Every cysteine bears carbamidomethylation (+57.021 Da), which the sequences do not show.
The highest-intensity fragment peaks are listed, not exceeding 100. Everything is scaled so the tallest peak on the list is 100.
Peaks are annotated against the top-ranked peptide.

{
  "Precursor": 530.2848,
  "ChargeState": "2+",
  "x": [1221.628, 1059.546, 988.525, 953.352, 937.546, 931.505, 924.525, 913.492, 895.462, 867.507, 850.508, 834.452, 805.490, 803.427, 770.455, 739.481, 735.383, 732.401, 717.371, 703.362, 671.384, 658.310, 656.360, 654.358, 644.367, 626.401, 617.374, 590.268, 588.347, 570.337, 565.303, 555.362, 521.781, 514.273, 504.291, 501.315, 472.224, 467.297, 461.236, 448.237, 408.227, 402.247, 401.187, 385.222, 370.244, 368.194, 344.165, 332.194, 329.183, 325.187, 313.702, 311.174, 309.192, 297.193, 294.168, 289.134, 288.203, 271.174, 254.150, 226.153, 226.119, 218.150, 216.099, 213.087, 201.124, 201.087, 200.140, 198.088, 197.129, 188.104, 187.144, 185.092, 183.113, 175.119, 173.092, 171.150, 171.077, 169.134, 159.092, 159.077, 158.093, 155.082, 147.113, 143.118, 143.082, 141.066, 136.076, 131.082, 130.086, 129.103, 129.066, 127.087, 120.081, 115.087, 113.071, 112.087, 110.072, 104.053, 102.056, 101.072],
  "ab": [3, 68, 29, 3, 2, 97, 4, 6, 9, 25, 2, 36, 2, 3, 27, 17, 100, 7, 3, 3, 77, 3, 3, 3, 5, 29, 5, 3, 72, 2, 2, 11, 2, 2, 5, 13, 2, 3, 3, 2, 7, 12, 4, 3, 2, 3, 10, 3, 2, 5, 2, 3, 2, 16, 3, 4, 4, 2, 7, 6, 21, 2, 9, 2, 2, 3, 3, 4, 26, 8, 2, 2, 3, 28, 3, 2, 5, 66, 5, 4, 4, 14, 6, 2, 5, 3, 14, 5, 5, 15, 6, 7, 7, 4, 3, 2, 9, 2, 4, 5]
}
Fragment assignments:
- y1+, 175.119
- y2+, 288.203
- y3+, 402.247
- y4+, 501.315
- y5+, 588.347
- y6+, 735.383
- y6++, 368.194
- y7+, 834.452
- y8+, 931.505
- y9+, 988.525
- b2+, 129.066
- b3+, 226.119
- b4+, 325.187
- b5+, 472.224
- y1-NH3+, 158.093
- y2-NH3+, 271.174
- y3-NH3+, 385.222
- y5-H2O+, 570.337
- y6-CH4SO+, 671.384
- y6-H2O+, 717.371
- y7-CH4SO+, 770.455
- y8-CH4SO+, 867.507
- y8-H2O+, 913.492
- y9-CH4SO+, 924.525
- b5-CH4SO+, 408.227
- a2+, 101.072
- a4+, 297.193
- internal-GP-CO, 127.087
- internal-GP, 155.082
- internal-PV-CO, 169.134
- internal-PV, 197.129
- internal-GPV, 254.150
- internal-PVM[Oxidation], 344.165
- internal-GPVM[Oxidation], 401.187
- M immonium, 104.053
- R-NH3 immonium, 112.087
Top candidate: AGPVM[Oxidation]SVNIR
Reliability: 99%
Intensity explained: 67%
Bond coverage: 9 of 9
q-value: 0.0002
Species: Trypanosoma brucei
Neutral mass: 1058.555 Da

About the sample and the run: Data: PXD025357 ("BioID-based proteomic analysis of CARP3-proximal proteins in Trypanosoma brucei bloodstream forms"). The specimen is from Trypanosoma brucei. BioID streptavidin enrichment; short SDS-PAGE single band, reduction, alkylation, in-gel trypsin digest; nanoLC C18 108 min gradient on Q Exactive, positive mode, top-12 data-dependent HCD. Enzymatic digestion was performed using trypsin. Spectra from Q Exactive. Processing: isotope clusters collapsed and converted to charge 1; other peaks left as measured.